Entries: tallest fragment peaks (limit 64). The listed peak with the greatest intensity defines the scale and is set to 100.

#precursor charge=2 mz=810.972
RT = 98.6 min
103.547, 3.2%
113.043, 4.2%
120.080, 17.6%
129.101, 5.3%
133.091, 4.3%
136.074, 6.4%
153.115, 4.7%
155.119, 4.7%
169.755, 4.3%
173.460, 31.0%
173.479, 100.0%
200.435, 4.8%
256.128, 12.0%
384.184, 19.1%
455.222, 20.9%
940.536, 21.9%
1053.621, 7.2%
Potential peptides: {"[Acetyl]-AAAAGALLPGDGILIAGK": "good, 90%"}
Molecular formula: C73H125N19O22
Monoisotopic mass: 1619.9247 Da
Matched intensity: 32%
Backbone bonds with an ion: 5 of 17
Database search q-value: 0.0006
Precursor neutral mass: 1619.929 Da
Residues whose order the peaks leave open: A1-A3, A4-G5, P9-K18
Labelled peaks:
103.547, 3.2% <none>
113.043, 4.2% <none>
120.080, 17.6% <none>
129.101, 5.3% <y1-H2O>
133.091, 4.3% <none>
136.074, 6.4% <none>
153.115, 4.7% <none>
155.119, 4.7% <none>
169.755, 4.3% <none>
173.460, 31.0% <none>
173.479, 100.0% <none>
200.435, 4.8% <none>
256.128, 12.0% <b3>
384.184, 19.1% <b5>
455.222, 20.9% <b6>
940.536, 21.9% <y10>
1053.621, 7.2% <y11>

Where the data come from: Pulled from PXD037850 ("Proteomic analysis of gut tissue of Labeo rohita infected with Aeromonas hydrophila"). The sample derives from Labeo rohita. Conditions of this sample: material: intestine tissue; treatment: vehicle (PBS injection); time: 48 hours post infection. Proteins were subjected to digestion with trypsin. The instrument in this experiment was Orbitrap Fusion; ions were fragmented by HCD.